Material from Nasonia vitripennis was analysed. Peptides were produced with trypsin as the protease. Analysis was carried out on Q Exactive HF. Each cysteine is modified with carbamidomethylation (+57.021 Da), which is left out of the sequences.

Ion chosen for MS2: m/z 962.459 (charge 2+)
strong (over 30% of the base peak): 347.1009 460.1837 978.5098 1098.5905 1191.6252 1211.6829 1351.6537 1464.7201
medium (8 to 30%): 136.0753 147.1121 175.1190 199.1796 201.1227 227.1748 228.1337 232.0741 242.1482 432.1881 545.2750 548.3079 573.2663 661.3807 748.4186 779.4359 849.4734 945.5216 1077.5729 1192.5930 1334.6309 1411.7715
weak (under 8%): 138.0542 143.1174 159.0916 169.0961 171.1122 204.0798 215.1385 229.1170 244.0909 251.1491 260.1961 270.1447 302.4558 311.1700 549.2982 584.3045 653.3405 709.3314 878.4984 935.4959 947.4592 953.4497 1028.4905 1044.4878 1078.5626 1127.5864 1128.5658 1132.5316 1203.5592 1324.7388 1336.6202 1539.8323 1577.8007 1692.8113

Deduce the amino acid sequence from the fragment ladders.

With a charge of 2+, the precursor at m/z 962.459 amounts to 1922.903 Da as a neutral molecule.

With water plus a proton (19.018) as the starting point, the y ladder from the C-terminus reads:
y1 147.1121: +128.0943 = K
y2 260.1961: +113.0840 = L/I
y(n) 548.3079: +288.1118 = a gap, perhaps C(+57.02) + K
y(n) 661.3807: +113.0728 = L/I
y(n) 748.4186: +87.0379 = S
y(n) 849.4734: +101.0548 = T
y(n) 978.5098: +129.0364 = E
y(n) 1077.5729: +99.0631 = V
y(n) 1191.6252: +114.0523 = N
y(n) 1351.6537: +160.0285 = C(+57.02)
y(n) 1464.7201: +113.0664 = L/I
y(n) 1577.8007: +113.0806 = L/I
From the last y ion up to MH+: 346.11 = a gap, perhaps C(+57.02) + W

b series, N-terminal end first, starting from the mass of a proton (1.007):
b2 232.0741: +231.0668 = a gap, perhaps A + C(+57.02)
b3 347.1009: +115.0268 = D
b4 460.1837: +113.0828 = L/I
b5 573.2663: +113.0826 = L/I

Sequence with mass gaps: <231.0668>DLLCNVETSL<288.1118>LK. Read L as L or I.

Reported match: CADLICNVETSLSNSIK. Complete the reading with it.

C[Carbamidomethyl]A weighs 231.068, for the gap of 231.0668.
SNS weighs 288.107, for the gap of 288.1118.
Peptide mass: 1922.908 Da (calculated).

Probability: 99%
Marked peaks:
m/z 147.11: y1
m/z 199.18: internal LI-CO
m/z 201.12: internal SL
m/z 204.08: a2
m/z 227.17: internal LI
m/z 229.12: internal DL
m/z 232.07: b2
m/z 260.20: y2
m/z 347.10: b3
m/z 432.19: a4
m/z 460.18: b4
m/z 545.28: a5
m/z 548.31: y5
m/z 573.27: b5
m/z 661.38: y6
m/z 748.42: y7
m/z 849.47: y8
m/z 953.45: precursor-H2O^2+
m/z 978.51: y9
m/z 1077.57: y10
m/z 1191.63: y11
m/z 1334.63: y12-NH3
m/z 1351.65: y12
m/z 1464.72: y13
m/z 1577.80: y14